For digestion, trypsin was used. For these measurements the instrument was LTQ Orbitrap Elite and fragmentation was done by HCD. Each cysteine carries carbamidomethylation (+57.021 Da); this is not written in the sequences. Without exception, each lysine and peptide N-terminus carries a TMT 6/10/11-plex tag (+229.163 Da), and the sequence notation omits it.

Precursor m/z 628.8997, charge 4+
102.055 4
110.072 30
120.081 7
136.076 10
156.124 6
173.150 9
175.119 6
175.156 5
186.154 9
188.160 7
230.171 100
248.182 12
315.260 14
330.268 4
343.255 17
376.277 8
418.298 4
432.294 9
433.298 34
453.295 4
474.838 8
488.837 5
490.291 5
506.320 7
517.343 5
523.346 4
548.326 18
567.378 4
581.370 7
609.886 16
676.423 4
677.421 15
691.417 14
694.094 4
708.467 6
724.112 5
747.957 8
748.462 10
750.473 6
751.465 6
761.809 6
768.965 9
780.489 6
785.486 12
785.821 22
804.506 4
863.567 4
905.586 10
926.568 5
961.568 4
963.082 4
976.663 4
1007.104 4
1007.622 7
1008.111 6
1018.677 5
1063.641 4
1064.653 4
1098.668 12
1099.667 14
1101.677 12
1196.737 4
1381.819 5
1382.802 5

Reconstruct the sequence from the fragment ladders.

Precursor record: m/z 628.8997 | charge 4+ | neutral mass 2511.570 Da.

The y ladder begins at 19.018 (water plus a proton) and is read from the C-terminus:
y1 376.277: +357.259 = K(+229.16)
y2 433.298: +57.021 = G
y3 548.326: +115.028 = D
y4 905.586: +357.260 = K(+229.16)
y5 1018.677: +113.091 = L/I
Last y ion to whole peptide (MH+): 1493.90 = an unresolved gap

The b series goes from the N-terminus, and its starting value is a proton (1.007):
b1 343.255: +342.248 = L/I with the terminal +229.16
b2 506.320: +163.065 = Y
b3 863.567: +357.247 = K(+229.16)
b4 976.663: +113.096 = L/I
b ion 1381.819: +405.156 = an unresolved gap

The complement of y 1018.677 lies 113.09 from b 1381.819: L/I

Partial sequence: LYKL[405.156 Da]LLKDGK. I and L are not distinguished.

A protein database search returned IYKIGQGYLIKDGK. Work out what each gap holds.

The gap of 405.156 is GQGY, calculated 405.165.
The peptide's calculated mass is 2511.560 Da.

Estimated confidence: 99%
Peak assignments:
- 376.277: y1 +K
- 433.298: y2 +G
- 548.326: y3 +D
- 905.586: y4 +K
- 453.295: y4 2+
- 1018.677: y5 +I
- 676.423: y8 2+ +GYL
- 768.965: y10 2+ +GQ
- 724.112: y13 3+ +YKI
- 343.255: b1 +I
- 506.320: b2 +Y
- 863.567: b3 +K
- 432.294: b3 2+
- 976.663: b4 +I
- 488.837: b4 2+
- 517.343: b5 2+ +G
- 581.370: b6 2+ +Q
- 609.886: b7 2+ +G
- 1381.819: b8 +Y
- 691.417: b8 2+
- 747.957: b9 2+ +L
- 804.506: b10 2+ +I
- 694.094: b12 3+ +KD
- 315.260: a1
- 136.076: Y immonium
- 230.171: cleaved tag
- 748.462: b9 2+ M+1